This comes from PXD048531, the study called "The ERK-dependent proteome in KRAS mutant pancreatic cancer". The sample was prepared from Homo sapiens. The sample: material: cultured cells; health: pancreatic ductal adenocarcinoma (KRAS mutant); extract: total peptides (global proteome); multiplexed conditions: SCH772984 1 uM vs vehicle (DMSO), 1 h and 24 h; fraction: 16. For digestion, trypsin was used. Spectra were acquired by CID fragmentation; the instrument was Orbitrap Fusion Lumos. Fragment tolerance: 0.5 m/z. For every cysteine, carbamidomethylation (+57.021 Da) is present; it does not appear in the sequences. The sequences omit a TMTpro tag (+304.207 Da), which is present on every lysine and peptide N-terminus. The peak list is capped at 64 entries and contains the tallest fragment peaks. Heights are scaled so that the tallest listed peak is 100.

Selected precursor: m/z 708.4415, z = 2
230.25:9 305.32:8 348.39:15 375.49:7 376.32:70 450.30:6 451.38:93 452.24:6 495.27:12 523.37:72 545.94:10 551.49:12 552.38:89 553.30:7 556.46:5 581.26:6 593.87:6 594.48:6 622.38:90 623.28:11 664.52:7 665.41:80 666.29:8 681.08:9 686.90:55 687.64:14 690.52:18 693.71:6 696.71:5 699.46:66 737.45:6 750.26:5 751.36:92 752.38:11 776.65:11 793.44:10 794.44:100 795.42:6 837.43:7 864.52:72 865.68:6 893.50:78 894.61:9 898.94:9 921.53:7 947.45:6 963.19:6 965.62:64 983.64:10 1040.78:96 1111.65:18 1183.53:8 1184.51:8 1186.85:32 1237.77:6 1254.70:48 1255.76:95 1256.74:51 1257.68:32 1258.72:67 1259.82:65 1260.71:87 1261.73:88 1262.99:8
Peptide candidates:
- AFVELTK, probability 0.99
Modifications: only the fixed ones; Explained intensity: 57%; Bonds covered: 6 of 6; Protein match: Phosphoacetylglucosamine mutase (PGM3, O95394); Organism: Homo sapiens; Order not fixed by the main ion series: none
Matched peaks: a1 at 348.39 | b1 at 376.32 | y1 at 451.38 | y1 isotope at 452.24 | a2 at 495.27 | b2 at 523.37 | y2 at 552.38 | y2 isotope at 553.30 | a3 at 594.48 | b3 at 622.38 | b3 isotope at 623.28 | y3 at 665.41 | y3 isotope at 666.29 | precursor-H2O^2 at 699.46 | b4 at 751.36 | b4 isotope at 752.38 | y4 at 794.44 | y4 isotope at 795.42 | b5 at 864.52 | b5 isotope at 865.68 | y5 at 893.50 | y5 isotope at 894.61 | b6-H2O at 947.45 | b6 at 965.62 | y6 at 1040.78